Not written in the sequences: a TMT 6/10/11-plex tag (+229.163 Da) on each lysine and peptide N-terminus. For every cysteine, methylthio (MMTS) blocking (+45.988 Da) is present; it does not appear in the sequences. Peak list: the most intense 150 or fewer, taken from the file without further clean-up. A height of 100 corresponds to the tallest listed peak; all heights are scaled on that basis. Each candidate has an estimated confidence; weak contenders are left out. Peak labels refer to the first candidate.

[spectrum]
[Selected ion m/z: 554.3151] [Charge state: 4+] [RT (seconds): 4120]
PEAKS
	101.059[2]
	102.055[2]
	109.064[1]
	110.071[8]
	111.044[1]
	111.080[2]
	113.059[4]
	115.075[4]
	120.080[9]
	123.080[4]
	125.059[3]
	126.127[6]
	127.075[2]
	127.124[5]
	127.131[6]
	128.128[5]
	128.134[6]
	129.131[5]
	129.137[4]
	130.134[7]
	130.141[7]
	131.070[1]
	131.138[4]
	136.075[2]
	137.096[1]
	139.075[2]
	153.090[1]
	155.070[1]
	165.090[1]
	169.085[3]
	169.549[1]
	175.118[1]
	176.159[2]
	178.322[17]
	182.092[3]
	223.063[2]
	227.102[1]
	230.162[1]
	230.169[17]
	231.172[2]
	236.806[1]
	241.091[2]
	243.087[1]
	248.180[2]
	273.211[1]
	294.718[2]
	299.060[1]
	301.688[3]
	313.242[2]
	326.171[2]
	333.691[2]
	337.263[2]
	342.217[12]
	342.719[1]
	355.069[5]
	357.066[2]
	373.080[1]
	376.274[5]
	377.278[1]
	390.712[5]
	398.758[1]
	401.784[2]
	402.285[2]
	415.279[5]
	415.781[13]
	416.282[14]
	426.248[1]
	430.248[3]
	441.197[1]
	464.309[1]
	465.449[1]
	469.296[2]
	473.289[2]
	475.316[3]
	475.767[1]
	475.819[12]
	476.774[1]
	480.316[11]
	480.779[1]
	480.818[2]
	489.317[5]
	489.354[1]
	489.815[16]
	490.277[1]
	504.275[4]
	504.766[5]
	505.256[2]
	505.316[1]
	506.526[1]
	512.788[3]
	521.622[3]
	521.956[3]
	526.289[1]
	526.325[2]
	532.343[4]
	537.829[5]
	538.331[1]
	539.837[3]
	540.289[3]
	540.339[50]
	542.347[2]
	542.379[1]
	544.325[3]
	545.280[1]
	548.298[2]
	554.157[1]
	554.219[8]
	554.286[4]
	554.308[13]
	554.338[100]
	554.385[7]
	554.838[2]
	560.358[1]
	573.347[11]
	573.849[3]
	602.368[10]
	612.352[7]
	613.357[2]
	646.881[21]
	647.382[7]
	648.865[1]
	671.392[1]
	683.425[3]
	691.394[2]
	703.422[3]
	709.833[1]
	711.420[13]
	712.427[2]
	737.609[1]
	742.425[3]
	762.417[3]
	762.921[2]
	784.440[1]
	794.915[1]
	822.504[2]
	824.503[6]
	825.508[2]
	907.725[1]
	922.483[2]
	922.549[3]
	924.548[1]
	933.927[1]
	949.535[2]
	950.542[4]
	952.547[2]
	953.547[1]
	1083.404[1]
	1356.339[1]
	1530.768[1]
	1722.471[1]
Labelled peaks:
ion	m/z
imm E	102.06
imm F	120.08
tag reporter	126.13
tag reporter	127.12
tag reporter	127.13
tag reporter	128.13
tag reporter	128.13
tag reporter	129.13
tag reporter	129.14
tag reporter	130.13
tag reporter	130.14
tag reporter	131.14
cleaved tag	230.17
cleaved tag isotope	231.17
a1+	273.21
y3++	301.69
y1+	376.27
y1+ isotope	377.28
b2+	430.25
y4++	480.32
y4++ isotope	480.82
y2+	505.32
y5++	537.83
y5++ isotope	538.33
int. ADK	544.33
precursor++++	554.31
y6++	573.35
y6++ isotope	573.85
y3+	602.37
b4-H3PO4+	612.35
b4-H3PO4+ isotope	613.36
y7++	646.88
y7++ isotope	647.38
int. FADK	691.39
y8++	703.42
b5-H3PO4+	711.42
b5-H3PO4+ isotope	712.43
b6-H3PO4+	824.50
b6-H3PO4+ isotope	825.51
b6+	922.48
Proposed sequence: AELS(+79.97)VIFADKPEK (very strong, 99%)
Chemical formula: C90[13C]12H168N18[15N]3O30P
Calculated monoisotopic mass: 2213.2317 Da
Precursor error: -0.2 ppm
Intensity explained: 33%
Bonds covered: 9 of 12
Organism: Mus musculus
Residues whose order the peaks leave open: A1-E2, L3-V5

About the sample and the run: Organism of origin: Mus musculus. Conditions of this sample: strain: C57BL/6J; material: quadriceps muscle; extract: TiO2 phosphopeptide enrichment (acetyl-lysine flow-through); sex: female; mixed groups: young, aged, aged + Corylin, pooled reference. Digestion: trypsin. The mass spectrometer was Orbitrap Fusion Lumos.